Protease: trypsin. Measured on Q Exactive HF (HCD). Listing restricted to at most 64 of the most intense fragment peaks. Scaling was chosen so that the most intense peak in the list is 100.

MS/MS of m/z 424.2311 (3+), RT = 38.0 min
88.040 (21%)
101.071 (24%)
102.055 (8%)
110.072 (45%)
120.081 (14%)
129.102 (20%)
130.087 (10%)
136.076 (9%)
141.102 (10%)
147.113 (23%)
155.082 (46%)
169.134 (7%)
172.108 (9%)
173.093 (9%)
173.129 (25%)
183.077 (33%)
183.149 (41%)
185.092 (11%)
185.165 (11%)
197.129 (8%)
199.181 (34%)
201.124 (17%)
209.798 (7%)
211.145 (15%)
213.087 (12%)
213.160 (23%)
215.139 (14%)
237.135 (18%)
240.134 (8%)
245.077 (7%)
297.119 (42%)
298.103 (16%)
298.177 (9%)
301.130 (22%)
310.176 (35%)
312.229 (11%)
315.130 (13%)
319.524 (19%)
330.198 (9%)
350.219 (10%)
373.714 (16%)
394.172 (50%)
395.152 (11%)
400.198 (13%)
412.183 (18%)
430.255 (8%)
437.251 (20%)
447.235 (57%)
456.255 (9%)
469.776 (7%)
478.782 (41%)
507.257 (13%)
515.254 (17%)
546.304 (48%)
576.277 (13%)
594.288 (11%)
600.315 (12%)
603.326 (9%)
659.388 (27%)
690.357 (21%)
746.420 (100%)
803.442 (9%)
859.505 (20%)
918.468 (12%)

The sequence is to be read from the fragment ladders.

Precursor m/z 424.2311 at 3+ works out to 1269.671 Da neutral mass.

Take water plus a proton (19.018) as the start and read the y series from the C-terminus:
y1 147.113: +128.095 = K
y2 310.176: +163.063 = Y
y3 447.235: +137.059 = H
y4 546.304: +99.069 = V
y5 659.388: +113.084 = L/I
y6 746.420: +87.032 = S
y7 859.505: +113.085 = L/I
What remains between the final y ion and the whole peptide (MH+)? 411.17 = an unread stretch

b ladder (N-terminus first), start = proton (1.007):
b ion 315.130: +314.123 = a gap that could be Q + W
b ion 412.183: +97.053 = P

From these steps alone: {314.123}PLSLVHYK. L stands for leucine or isoleucine, which have the same mass.

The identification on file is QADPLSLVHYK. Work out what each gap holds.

314.123 = QAD (calculated 314.123)
Calculated mass 1269.672 Da; observed 1269.671 Da.

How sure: firm
Interpreted peaks:
88.040,imm(D)
101.071,a1
110.072,imm(H)
129.102,y1-H2O
130.087,y1-NH3
136.076,imm(Y)
147.113,y1
172.108,a2
173.129,LS-CO internal
183.077,b2-NH3
183.149,PL-CO internal
185.092,DP-CO internal
185.165,LV-CO internal
201.124,LS internal
211.145,PL internal
213.087,DP internal
213.160,LV internal
237.135,VH internal
297.119,b3-H2O
298.103,b3-NH3
298.177,PLS internal
301.130,HY internal
310.176,y2
315.130,b3
319.524,y8+++
330.198,y5++
350.219,LVH internal
373.714,y6++
394.172,b4-H2O
395.152,b4-NH3
400.198,VHY internal
412.183,b4
430.255,y7++
437.251,SLVH internal
447.235,y3
469.776,y8-H2O++
478.782,y8++
507.257,b5-H2O
546.304,y4
594.288,b6-H2O
659.388,y5
746.420,y6
859.505,y7
Probably mixed in: LLEDLSFHATK, charge 3, m/z 425.23; its peaks: y4 456.255, y5 603.326, y6 690.357, y7 803.442, y8 918.468